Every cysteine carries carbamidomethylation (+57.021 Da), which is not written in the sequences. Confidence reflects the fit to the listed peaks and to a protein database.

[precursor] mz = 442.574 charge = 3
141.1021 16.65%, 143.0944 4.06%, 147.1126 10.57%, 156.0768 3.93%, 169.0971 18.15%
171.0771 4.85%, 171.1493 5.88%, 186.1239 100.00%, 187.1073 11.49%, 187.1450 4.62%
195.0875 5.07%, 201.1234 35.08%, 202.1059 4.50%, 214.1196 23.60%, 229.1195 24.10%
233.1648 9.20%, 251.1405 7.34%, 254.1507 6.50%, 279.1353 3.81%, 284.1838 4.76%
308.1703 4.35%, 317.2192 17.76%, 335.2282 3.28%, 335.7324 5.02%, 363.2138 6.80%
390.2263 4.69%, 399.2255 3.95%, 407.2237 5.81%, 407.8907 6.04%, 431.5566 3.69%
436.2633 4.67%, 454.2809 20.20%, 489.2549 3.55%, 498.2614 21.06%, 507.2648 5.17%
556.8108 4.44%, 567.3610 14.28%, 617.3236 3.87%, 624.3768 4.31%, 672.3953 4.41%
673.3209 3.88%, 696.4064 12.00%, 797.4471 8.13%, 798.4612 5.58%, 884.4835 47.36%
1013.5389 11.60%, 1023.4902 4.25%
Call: NVVESTEIHGLK, 0.99
Chemical formula: C57H96N16O20 | Calculated mass: 1324.6987 Da | Matched intensity: 70% | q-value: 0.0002
Peak annotations:
147.1126,y1 +K
317.2192,y3 +GL
454.2809,y4 +H
567.3610,y5 +I
284.1838,y5^2
696.4064,y6 +E
797.4471,y7 +T
399.2255,y7^2
884.4835,y8 +S
1013.5389,y9 +E
507.2648,y9^2
556.8108,y10^2 +V
214.1196,b2 +NV
436.2633,y4-18
390.2263,y7-18^2
498.2614,y9-18^2
186.1239,a2
195.0875,internal HG
201.1234,internal VE-28
229.1195,internal VE
308.1703,internal IHG

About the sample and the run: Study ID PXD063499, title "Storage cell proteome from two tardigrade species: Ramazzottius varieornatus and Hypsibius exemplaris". Organisms in this study: Ramazzottius varieornatus and Hypsibius exemplaris. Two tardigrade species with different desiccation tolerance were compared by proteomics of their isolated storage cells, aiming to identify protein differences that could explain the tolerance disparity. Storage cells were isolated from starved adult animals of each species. Experimental condition: material: storage cells; treatment: starved 48 h. Peptides were produced with trypsin as the protease. MS instrument: Orbitrap Exploris 480 | fragmentation: HCD.